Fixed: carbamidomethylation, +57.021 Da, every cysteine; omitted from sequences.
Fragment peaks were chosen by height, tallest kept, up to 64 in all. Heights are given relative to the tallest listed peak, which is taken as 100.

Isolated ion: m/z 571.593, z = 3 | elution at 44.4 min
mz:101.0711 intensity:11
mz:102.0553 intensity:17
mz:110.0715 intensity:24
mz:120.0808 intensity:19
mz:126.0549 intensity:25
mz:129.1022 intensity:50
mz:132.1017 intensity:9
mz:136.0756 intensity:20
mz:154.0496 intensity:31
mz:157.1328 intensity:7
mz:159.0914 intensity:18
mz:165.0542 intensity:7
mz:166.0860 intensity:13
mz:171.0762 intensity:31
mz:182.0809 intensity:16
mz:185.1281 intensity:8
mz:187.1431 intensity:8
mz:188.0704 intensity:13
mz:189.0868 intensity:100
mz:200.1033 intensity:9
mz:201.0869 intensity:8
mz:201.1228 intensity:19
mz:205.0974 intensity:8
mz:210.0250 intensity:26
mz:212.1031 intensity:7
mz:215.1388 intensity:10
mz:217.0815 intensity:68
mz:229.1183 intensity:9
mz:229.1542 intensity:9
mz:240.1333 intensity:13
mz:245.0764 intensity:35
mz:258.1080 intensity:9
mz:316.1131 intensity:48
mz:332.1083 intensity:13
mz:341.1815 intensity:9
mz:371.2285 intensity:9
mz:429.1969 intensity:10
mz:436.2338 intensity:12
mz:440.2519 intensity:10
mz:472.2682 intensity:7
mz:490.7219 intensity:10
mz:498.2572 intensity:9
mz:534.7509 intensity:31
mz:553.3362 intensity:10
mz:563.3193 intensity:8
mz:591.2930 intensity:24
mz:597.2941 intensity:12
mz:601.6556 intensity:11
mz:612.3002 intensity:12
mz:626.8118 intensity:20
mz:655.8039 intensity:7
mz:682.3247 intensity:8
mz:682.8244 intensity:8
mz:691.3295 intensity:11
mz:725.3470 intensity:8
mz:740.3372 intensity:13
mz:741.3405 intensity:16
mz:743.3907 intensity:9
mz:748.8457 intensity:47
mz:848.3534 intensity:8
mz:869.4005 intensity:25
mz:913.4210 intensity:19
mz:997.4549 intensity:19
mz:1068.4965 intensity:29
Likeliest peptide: SEDEALAQQENRHW, probability 0.99
Calculated mass: 1711.7550 Da | Matched intensity: 59% | Cleavages seen: 11 of 13 | Protein: Rho GTPase-activating protein 39 (ARHGAP39, Q9C0H5) | Order not fixed by the main ion series: S1-E2, R12-H13
Interpreted peaks: a2+ (189.0868), b2+ (217.0815), internal-DEA (316.1131), y12++ (748.8457), internal-ED (245.0764), y8++ (534.7509), y8+ (1068.4965), y6+ (869.4005), y9++ (591.2930), imm(H) (110.0715), y10++ (626.8118), y7+ (997.4549), imm(W) (159.0914), imm(E) (102.0553), y5+ (741.3405), y12-NH3++ (740.3372), b3+ (332.1083), y4+ (612.3002), y11++ (691.3295), imm(Q) (101.0711), internal-DEAL (429.1969), y7-NH3++ (490.7219), internal-AQ (200.1033), y3+ (498.2572), internal-QE (258.1080), y11-NH3++ (682.8244), internal-EA (201.0869), y11-H2O++ (682.3247), internal-AL (185.1281), y1+ (205.0974), internal-AL-CO (157.1328)

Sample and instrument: Taxonomy: Homo sapiens. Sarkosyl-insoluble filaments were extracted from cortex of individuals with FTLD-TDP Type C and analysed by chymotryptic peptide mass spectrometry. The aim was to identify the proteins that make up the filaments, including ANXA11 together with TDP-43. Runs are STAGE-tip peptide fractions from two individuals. Experimental condition: material: prefrontal cortex, sarkosyl-insoluble filament extract; clinical group: FTLD-TDP type C; extract: sarkosyl-insoluble, chymotrypsin digest; fraction: 1. Enzyme: chymotrypsin. Instrument = Q Exactive Plus; fragmentation = HCD.